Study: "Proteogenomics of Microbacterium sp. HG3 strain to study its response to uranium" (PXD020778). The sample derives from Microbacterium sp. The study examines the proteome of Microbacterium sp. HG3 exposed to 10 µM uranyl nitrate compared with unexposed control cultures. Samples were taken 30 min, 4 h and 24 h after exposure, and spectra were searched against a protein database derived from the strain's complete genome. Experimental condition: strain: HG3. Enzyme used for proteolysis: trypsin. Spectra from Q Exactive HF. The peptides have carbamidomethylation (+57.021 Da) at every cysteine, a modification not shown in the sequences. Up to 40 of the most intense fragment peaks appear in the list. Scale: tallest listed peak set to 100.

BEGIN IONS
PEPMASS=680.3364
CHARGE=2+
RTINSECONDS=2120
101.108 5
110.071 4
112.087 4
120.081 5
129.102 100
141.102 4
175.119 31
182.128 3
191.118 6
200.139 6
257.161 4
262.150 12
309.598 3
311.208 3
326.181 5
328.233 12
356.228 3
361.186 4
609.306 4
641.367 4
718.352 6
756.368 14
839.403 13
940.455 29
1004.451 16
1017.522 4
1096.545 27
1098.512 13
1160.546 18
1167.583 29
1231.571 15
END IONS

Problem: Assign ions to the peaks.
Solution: 101.108 [a1] | 112.087 [immonium R-NH3] | 120.081 [immonium F] | 175.119 [y1] | 182.128 [b2-H2O] | 200.139 [b2] | 257.161 [b3] | 328.233 [a4] | 356.228 [b4] | 361.186 [y3] | 609.306 [y5] | 756.368 [y6] | 839.403 [y7-CH4SO] | 940.455 [y8-CH4SO] | 1004.451 [y8] | 1096.545 [y10-CH4SO] | 1160.546 [y10] | 1167.583 [y11-CH4SO] | 1231.571 [y11]

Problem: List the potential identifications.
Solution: KAGVTM[+15.9949]FFTGER
Est. probability: 90%